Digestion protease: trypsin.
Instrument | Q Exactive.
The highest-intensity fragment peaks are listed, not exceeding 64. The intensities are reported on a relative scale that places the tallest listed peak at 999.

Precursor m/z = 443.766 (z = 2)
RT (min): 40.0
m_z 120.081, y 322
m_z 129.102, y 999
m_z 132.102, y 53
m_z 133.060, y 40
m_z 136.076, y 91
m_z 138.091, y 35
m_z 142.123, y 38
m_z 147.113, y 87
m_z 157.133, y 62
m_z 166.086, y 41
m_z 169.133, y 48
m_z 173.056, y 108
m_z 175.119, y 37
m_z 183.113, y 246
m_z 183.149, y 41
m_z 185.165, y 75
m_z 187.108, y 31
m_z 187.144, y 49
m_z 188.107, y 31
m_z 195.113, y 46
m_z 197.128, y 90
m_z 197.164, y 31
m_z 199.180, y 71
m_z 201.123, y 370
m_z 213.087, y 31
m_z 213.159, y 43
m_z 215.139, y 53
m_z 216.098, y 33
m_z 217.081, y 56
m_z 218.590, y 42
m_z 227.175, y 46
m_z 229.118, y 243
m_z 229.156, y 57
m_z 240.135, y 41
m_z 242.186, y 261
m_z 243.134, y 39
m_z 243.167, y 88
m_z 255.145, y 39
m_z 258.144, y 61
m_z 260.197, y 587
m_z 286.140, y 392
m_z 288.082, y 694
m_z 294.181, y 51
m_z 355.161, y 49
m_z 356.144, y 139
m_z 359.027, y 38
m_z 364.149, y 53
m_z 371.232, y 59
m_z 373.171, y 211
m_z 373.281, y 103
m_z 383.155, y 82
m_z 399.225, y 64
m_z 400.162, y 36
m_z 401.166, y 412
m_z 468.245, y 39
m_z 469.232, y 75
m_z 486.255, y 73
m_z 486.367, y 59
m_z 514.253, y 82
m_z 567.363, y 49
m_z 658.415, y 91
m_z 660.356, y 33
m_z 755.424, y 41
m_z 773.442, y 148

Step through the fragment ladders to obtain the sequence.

For precursor m/z 443.766 and charge 2+: neutral mass 885.517 Da.

Start at 19.018 (water plus a proton) and follow the y series from the C-terminus:
y1 147.113: +128.095 = K
y2 260.197: +113.084 = L/I
y3 373.281: +113.084 = L/I
y4 486.367: +113.086 = L/I
Whole peptide (MH+) minus the last y ion: 400.16 = an unresolved gap

b series, read from the N-terminus, beginning at a proton (1.007):
b2 173.056: +172.049 = a gap that fits D + G (order open)
b3 288.082: +115.026 = D
b4 401.166: +113.084 = L/I
b5 514.253: +113.087 = L/I
Last b ion to MH+ minus water: 354.26 = an unresolved gap

Combined: <gap 172.049>DLLLLK. These steps give only the mass of each gap. I and L are not distinguished.

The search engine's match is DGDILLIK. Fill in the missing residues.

DG accounts for the 172.049 gap (calc. 172.048).
Calculated mass 885.517 Da; observed 885.517 Da.

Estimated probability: 0.99
Peak annotations: 129.102: y(1)-H2O, 147.113: y(1), 173.056: b(2), 242.186: y(2)-H2O, 260.197: y(2), 286.140: int(GDI), 288.082: b(3), 373.171: a(4), 373.281: y(3), 383.155: b(4)-H2O, 399.225: int(GDIL), 401.166: b(4), 486.255: a(5), 486.367: y(4), 514.253: b(5)